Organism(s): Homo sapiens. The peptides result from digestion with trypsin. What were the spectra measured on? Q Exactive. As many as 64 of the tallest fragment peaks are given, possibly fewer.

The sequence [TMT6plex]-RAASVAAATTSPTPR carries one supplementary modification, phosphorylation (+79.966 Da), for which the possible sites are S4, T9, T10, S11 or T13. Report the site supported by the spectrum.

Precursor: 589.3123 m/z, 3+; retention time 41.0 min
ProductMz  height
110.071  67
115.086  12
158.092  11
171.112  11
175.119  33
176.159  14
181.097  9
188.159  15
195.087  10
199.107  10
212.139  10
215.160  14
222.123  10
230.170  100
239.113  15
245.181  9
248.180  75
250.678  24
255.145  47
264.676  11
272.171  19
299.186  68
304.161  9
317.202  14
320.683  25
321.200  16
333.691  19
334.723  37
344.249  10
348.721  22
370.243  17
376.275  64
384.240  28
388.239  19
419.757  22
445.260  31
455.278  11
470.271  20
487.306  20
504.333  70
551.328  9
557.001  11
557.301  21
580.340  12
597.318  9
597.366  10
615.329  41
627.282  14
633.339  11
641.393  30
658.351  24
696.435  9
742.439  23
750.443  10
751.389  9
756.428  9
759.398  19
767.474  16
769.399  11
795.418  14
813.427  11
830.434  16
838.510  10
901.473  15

It is S4, and not T9, that fits y7+ at 759.398, y8+ at 830.434 and y9+ at 901.473. The fragment evidence, y6+ at 658.351, y7+ at 759.398 and y8+ at 830.434, agrees with S4 but not with T10. Placement on S4 fits y5+ at 557.301, y6+ at 658.351 and y7+ at 759.398; placement on S11 does not. The modification is assigned to S4: [TMT6plex]-RAAS[Phospho]VAAATTSPTPR.

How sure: 0.99
Annotation: [(230.170, "tag ion"), (299.186, "b4-H3PO4++"), (255.145, "y2-NH3+"), (175.119, "y1+"), (384.240, "b6-H3PO4++"), (658.351, "y6+"), (419.757, "b7-H3PO4++"), (348.721, "b5-H3PO4++"), (557.301, "y5+"), (470.271, "y4+"), (759.398, "y7+"), (272.171, "y2+"), (767.474, "b6-H3PO4+"), (830.434, "y8+"), (901.473, "y9+"), (455.278, "b8-H3PO4++"), (264.676, "b3++"), (158.092, "y1-NH3+"), (597.366, "b4-H3PO4+"), (838.510, "b7-H3PO4+"), (696.435, "b5-H3PO4+")]